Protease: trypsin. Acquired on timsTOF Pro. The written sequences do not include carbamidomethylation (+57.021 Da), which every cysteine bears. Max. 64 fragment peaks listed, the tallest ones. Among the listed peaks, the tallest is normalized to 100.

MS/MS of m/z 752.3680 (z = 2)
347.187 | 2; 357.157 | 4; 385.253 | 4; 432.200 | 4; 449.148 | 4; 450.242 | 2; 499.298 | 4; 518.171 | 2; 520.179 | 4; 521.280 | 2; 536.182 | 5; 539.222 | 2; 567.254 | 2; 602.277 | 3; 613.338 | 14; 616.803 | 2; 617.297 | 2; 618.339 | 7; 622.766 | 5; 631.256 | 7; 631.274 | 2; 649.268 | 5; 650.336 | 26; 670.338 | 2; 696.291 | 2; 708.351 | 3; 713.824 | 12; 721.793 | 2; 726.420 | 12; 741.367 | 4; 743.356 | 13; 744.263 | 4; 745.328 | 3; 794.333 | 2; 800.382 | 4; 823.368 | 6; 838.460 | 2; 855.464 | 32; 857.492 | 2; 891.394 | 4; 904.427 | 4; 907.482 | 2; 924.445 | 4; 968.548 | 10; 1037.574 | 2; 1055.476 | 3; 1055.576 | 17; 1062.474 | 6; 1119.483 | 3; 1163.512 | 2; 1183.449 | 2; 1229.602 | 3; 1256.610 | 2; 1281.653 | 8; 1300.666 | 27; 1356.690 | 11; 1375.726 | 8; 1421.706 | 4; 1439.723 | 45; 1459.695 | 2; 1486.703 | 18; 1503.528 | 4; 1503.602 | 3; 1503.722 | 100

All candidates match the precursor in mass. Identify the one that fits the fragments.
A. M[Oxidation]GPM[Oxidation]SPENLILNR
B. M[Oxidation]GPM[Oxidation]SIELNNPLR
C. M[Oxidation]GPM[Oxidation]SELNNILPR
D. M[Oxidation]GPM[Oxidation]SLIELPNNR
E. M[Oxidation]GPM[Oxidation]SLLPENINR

B (M[Oxidation]GPM[Oxidation]SIELNNPLR).

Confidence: very high, 99%
What each peak is:
- 1503.722: precursor
- 855.464: y(7)
- 650.336: y(11)²⁺
- 1055.576: y(9)
- 613.338: y(5)
- 743.356: precursor-H2O²⁺
- 726.420: y(6)
- 1356.690: y(12)
- 968.548: y(8)
- 1281.653: y(11)-H2O
- 631.256: b(6)-H2O
- 618.339: y(11)-CH4SO²⁺
- 649.268: b(6)
- 536.182: b(5)
- 499.298: y(4)
- 449.148: b(4)
- 385.253: y(3)
- 891.394: b(8)
- 1055.476: b(10)-CH4SO
- 1119.483: b(10)
- 670.338: y(12)-NH3²⁺
- 1037.574: y(9)-H2O
- 518.171: b(5)-H2O